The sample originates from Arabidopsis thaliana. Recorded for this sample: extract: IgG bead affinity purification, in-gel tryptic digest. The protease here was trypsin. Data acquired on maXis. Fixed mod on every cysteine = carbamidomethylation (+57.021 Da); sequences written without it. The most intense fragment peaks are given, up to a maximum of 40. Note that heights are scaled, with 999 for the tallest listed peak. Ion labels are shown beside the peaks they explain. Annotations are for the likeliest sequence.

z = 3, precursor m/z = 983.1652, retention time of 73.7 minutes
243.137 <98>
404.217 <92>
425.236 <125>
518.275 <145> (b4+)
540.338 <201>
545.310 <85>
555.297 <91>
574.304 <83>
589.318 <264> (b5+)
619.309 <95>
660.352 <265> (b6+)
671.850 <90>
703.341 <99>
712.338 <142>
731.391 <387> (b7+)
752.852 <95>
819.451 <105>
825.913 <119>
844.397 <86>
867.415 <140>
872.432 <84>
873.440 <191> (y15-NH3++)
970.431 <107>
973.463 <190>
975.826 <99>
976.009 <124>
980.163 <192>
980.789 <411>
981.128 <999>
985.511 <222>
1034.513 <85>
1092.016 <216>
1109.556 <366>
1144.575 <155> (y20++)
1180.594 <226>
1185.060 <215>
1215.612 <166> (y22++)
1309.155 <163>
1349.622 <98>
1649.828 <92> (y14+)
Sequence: AFIWAAAPEEVLPEWPEPMHVFGVPK
Reliability: tentative, 60%
Close rivals: anything else [tentative, 40%]
Precursor neutral mass: 2946.474 Da